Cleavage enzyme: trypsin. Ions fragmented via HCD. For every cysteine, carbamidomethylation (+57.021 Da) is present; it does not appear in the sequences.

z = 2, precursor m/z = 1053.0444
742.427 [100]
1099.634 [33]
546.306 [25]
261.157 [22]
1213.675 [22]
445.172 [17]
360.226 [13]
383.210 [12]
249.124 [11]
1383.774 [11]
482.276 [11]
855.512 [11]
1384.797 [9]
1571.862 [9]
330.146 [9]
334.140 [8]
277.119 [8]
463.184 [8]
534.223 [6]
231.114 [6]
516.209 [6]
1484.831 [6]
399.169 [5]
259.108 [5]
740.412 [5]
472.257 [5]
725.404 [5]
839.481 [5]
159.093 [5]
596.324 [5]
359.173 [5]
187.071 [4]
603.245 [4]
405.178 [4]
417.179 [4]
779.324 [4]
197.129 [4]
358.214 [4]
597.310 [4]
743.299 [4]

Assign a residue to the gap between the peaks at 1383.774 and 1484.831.
Peak-to-peak difference 101.057; matches threonine (T), residue mass 101.048.

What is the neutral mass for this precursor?
Result 2104.074 Da; calc: (m/z − 1.00728) × 2.

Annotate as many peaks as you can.
261.157 y2 +NK | 360.226 y3 +V | 546.306 y4 +W | 742.427 y6 +PV | 855.512 y7 +L | 1099.634 y9 +PF | 1213.675 y10 +N | 1383.774 y12 +GI | 1484.831 y13 +T | 1571.862 y14 +S | 277.119 b2 +EF | 463.184 b4 +AD | 534.223 b5 +A | 779.324 b8 +STG | 725.404 y6-NH3 | 259.108 b2-H2O | 330.146 b3-H2O | 445.172 b4-H2O | 516.209 b5-H2O | 603.245 b6-H2O | 249.124 a2 | 187.071 internal AD | 197.129 internal PV | 334.140 internal FAD | 358.214 internal PFL | 359.173 internal NPF | 383.210 internal PVW | 405.178 internal FADA | 472.257 internal INPF | 482.276 internal PVWV | 596.324 internal PVWVN | 740.412 internal PFLPVW | 159.093 immonium W

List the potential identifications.
EFADASTGINPFLPVWVNK - 99%

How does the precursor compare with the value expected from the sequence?
Taking 1053.0387 as the calculated m/z, the error equals +5.4 ppm.

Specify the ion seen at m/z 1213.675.
The peak at m/z 1213.675 is assigned to y10, which represents the last 10 residues (NPFLPVWVNK), charge 1+.

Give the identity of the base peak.
What appears at m/z 742.427 is y6, namely the last 6 residues (PVWVNK), charge 1+.